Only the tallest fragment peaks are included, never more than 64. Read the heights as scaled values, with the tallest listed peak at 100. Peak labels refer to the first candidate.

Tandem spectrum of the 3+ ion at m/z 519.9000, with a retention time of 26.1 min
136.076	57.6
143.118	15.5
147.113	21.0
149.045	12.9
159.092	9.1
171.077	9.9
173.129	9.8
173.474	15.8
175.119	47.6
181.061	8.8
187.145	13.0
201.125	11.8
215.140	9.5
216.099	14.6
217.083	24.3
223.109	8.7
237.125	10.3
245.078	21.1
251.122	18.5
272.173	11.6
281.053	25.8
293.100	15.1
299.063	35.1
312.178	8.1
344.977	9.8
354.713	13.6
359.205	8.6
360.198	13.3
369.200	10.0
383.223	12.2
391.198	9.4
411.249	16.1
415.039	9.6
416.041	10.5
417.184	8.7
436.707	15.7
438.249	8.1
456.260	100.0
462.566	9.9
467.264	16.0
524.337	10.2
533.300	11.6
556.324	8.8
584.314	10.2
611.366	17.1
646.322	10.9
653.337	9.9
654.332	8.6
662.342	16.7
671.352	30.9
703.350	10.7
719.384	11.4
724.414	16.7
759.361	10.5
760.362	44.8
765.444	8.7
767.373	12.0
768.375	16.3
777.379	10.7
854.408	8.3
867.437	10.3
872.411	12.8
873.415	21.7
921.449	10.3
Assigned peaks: 136.076 Imm-Y; 175.119 y1; 217.083 a2; 245.078 b2; 272.173 y2; 359.205 y3; 438.249 y4-H2O; 456.260 y4; 584.314 y5; 653.337 y6-H2O; 654.332 y6-NH3; 671.352 y6; 921.449 y8
What it could be:
  DETYQSYSQPSPR (prob. 99%)
Modifications: none; Calculated monoisotopic mass: 1556.6743 Da; Matched intensity: 33%; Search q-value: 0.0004; Measured neutral mass: 1556.678 Da; Stretches of unproven order: D1-E2, T3-Q5, S6-Y7

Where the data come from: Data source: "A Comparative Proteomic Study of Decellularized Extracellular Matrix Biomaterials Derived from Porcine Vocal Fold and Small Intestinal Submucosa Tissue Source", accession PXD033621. Species of origin: Sus scrofa. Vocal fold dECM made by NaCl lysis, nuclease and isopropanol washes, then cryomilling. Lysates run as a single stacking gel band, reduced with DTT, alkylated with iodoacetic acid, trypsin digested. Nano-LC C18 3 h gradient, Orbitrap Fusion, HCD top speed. Conditions of this sample: material: vocal fold; treatment: decellularized. Digestion was done with trypsin. The mass spectrometer used for acquisition was Orbitrap Fusion.